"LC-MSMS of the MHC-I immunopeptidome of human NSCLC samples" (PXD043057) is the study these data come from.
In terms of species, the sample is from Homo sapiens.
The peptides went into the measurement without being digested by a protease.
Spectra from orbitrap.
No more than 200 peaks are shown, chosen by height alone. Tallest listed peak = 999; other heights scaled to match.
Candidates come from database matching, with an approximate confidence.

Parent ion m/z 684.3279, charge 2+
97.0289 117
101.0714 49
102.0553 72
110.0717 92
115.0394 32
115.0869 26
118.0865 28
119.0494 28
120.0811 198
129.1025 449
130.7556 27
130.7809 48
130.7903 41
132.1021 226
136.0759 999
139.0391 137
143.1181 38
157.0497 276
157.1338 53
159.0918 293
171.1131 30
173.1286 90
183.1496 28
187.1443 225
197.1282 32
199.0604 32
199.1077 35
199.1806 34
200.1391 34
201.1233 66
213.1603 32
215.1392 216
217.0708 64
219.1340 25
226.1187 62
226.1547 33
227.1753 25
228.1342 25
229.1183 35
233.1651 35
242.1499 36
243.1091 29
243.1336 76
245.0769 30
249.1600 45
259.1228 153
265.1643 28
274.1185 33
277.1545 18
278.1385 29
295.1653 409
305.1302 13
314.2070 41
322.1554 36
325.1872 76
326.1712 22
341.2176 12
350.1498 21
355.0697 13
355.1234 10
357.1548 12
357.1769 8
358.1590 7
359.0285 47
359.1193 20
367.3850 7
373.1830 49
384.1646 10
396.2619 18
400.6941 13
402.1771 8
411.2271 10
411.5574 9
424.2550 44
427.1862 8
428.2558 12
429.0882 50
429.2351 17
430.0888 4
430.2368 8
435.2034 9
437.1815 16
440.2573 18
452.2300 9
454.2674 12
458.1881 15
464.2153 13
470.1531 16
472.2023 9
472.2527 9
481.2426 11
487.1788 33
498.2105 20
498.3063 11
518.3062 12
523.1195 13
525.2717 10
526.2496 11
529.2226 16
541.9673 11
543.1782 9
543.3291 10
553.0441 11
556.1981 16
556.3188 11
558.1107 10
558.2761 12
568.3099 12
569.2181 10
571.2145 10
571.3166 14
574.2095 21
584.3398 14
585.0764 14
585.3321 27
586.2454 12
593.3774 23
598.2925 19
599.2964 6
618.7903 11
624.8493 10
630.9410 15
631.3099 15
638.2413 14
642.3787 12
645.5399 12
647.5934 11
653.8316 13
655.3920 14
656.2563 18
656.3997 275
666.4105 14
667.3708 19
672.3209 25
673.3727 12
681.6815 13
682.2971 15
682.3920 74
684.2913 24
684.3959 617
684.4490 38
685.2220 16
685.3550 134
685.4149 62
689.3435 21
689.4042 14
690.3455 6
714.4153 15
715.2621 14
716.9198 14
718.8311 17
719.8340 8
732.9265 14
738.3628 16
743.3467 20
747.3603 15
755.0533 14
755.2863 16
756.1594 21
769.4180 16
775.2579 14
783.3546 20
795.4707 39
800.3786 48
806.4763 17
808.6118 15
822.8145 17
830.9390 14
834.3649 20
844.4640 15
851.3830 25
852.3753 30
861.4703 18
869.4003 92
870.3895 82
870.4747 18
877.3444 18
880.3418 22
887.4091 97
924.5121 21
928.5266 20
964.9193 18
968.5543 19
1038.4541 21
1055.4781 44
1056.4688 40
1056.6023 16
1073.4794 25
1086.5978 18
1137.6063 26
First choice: TLVDENQSWYL
Probability correct: 0.99
Mods: none
Molecular formula: C62H90N14O21
Precursor error: +0.5 ppm
Backbone bonds with an ion: 9 of 10
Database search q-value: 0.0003
Protein match: Ferroxidase HEPHL1 (HEPHL1, Q6MZM0)
Location: 231-241
Precursor neutral mass: 1366.641 Da
Peak identities: Q immonium = 101.0714, E immonium = 102.0553, y1 = 132.1021, Y immonium = 136.0759, W immonium = 159.0918, a2 = 187.1443, b2-H2O = 197.1282, internal LV = 213.1603, b2 = 215.1392, internal NQ = 243.1091, internal DE = 245.0769, internal SW = 274.1185, y2-H2O = 277.1545, y2 = 295.1653, b3 = 314.2070, internal WY-CO = 322.1554, internal WY = 350.1498, internal DEN = 359.1193, internal QSW-H2O = 384.1646, internal QSW = 402.1771, b4-H2O = 411.2271, b4 = 429.2351, b4 isotope = 430.2368, internal SWY = 437.1815, internal VDEN = 458.1881, y3 = 481.2426, internal DENQ = 487.1788, b5 = 558.2761, b6 = 672.3209, b7-NH3 = 783.3546, b7 = 800.3786, b8-H2O = 869.4003, b8-NH3 = 870.3895, b8 = 887.4091, b9-H2O = 1055.4781, b9-NH3 = 1056.4688